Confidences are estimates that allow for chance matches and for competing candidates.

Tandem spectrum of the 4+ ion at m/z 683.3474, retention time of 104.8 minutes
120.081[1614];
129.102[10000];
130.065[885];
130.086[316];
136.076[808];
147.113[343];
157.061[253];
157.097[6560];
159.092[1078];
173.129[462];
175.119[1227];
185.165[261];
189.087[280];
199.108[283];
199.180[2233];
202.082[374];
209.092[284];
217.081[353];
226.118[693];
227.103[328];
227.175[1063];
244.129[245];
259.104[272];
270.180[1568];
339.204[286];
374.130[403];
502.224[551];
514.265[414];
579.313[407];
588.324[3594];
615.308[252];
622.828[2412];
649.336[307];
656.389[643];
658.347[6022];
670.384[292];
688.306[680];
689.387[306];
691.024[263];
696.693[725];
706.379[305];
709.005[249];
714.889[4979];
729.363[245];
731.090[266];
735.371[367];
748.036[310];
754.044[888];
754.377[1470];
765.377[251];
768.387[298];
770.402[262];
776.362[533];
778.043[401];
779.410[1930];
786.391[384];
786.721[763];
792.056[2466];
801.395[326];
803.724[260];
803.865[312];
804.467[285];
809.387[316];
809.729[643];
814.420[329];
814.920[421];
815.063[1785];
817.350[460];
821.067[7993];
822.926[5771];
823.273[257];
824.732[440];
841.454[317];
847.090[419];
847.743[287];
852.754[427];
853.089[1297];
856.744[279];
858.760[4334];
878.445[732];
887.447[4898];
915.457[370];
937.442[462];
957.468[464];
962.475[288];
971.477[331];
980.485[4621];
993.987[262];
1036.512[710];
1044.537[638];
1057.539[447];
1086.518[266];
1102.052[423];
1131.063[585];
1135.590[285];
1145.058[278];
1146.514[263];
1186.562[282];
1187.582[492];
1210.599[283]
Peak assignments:
a1	129.102
Y immonium	136.076
b1	157.097
W immonium	159.092
y1	175.119
internal-ES-CO	189.087
internal-SN	202.082
internal-ES	217.081
internal-DK	244.129
internal-SNG	259.104
b2	270.180
b3-H2O	339.204
internal-SNGD	374.130
y9^2+	579.313
y4	588.324
y10^2+	622.828
y11-H2O^2+	649.336
y11^2+	658.347
y17^3+	696.693
y12-NH3^2+	706.379
y12^2+	714.889
y19^3+	754.044
b7-NH3	754.377
y13-H2O^2+	770.402
y13^2+	779.410
y20^3+	792.056
y14-NH3^2+	814.420
y14-NH3^2+ isotope	814.920
y21^3+	821.067
y14^2+	822.926
b22^3+	852.754
y22^3+	858.760
y15-H2O^2+	878.445
y15^2+	887.447
y16-H2O^2+	971.477
y16^2+	980.485
y17^2+	1044.537
b9	1086.518
y18^2+	1102.052
y20^2+	1187.582
Match: [+43.0058]-LLSNGDKWESEIASNIRADHLYR
Estimated confidence: leaning

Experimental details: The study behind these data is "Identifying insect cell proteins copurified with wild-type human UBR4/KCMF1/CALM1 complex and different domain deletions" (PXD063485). Sample organism: Trichoplusia ni. Recorded for this sample: strain: High Five cells; material: purified recombinant human UBR4/KCMF1/CALM1 complex with copurified insect proteins; extract: HisTrap affinity and size-exclusion purification. Digestion was done with trypsin. Precursors were fragmented using HCD; instrument: Orbitrap Exploris 480.